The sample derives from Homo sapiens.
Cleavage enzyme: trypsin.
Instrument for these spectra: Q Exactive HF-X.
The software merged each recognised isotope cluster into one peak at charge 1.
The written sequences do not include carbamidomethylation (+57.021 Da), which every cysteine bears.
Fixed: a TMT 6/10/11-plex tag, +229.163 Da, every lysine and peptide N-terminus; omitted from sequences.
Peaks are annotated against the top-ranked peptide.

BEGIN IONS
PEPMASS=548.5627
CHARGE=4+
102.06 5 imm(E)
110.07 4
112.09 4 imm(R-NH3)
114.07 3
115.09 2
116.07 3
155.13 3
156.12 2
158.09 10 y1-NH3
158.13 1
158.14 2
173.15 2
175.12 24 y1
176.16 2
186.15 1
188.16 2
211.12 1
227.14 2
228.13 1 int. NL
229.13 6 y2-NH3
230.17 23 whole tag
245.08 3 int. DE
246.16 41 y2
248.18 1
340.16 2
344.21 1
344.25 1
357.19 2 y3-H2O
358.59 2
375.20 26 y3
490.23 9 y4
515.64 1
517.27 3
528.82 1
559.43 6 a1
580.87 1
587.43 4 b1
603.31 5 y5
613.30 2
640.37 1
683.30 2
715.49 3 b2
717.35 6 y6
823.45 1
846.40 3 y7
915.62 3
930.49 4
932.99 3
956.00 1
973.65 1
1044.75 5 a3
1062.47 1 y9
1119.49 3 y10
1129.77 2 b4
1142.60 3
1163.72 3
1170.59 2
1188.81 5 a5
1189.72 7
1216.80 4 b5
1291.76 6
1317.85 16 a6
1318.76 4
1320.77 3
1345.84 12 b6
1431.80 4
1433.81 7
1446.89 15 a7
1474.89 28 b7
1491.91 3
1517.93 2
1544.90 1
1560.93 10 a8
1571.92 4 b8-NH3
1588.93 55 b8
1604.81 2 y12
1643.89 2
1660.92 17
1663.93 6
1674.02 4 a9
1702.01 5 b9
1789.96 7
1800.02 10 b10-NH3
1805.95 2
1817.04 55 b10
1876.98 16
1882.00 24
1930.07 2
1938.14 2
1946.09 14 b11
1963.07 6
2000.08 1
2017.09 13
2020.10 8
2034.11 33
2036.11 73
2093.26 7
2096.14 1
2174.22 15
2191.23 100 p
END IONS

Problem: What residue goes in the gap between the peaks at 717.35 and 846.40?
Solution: The two peaks differ by 129.05; this matches glutamate (E), residue mass 129.04.

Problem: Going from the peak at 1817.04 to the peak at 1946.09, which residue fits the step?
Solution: Subtraction gives 129.05, which matches the residue mass of glutamate (E) (129.04).

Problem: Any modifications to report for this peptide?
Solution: None to report.

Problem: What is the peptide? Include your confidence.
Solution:
1) KQKGSEENLDEAR [99%]

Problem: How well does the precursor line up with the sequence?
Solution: Against the calculated m/z of 548.5626, the error is +0.2 ppm.

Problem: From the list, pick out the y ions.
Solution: y1, y2, y3, y4, y5, y6, y7, y9, y10 and y12.

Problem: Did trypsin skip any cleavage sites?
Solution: 2 left uncut: after K1 and K3.

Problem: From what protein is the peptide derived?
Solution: Alpha-adducin (ADD1, P35611), residues 582 to 594.